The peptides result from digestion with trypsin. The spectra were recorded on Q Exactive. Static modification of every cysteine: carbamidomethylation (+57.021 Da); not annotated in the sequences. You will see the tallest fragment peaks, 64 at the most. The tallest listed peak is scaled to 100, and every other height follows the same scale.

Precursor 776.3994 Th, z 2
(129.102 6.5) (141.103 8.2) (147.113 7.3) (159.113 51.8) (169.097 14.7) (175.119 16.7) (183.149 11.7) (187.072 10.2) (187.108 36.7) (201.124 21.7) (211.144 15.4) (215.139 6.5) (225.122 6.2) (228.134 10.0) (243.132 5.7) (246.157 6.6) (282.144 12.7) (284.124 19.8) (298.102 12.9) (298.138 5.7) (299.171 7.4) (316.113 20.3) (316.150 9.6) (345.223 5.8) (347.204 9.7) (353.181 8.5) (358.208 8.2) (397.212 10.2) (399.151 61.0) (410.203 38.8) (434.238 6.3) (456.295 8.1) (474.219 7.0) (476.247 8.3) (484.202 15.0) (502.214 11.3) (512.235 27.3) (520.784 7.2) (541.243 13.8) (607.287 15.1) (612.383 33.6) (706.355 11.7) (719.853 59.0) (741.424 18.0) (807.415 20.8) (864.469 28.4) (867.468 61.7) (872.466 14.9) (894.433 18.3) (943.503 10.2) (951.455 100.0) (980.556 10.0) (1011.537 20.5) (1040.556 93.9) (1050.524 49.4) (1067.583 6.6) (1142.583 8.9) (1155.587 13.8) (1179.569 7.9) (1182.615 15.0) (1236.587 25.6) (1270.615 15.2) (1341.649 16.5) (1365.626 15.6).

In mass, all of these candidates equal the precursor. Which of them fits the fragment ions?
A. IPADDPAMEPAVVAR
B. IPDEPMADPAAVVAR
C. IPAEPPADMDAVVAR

Answer: A

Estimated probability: 90%
Peak assignments: y1 at 175.119 | a2 at 183.149 | b2 at 211.144 | y2 at 246.157 | internal PAD at 284.124 | internal EPA at 298.138 | y3 at 345.223 | b4 at 397.212 | internal PADD at 399.151 | b5 at 512.235 | y10^2 at 520.784 | y6 at 612.383 | y14^2 at 719.853 | y7 at 741.424 | y8 at 872.466 | y9 at 943.503 | y10 at 1040.556 | y11 at 1155.587 | y12 at 1270.615 | y13 at 1341.649
Another precursor seems to contribute: SVEGEVGSTVMETAR, charge 2, m/z 776.36; its peaks: b2 at 187.108 | b3 at 316.150 | y3 at 347.204 | y4 at 476.247 | b5 at 502.214 | y5 at 607.287 | y6 at 706.355 | y8 at 894.433 | y9 at 951.455 | y10 at 1050.524 | y11 at 1179.569 | y12 at 1236.587 | y13 at 1365.626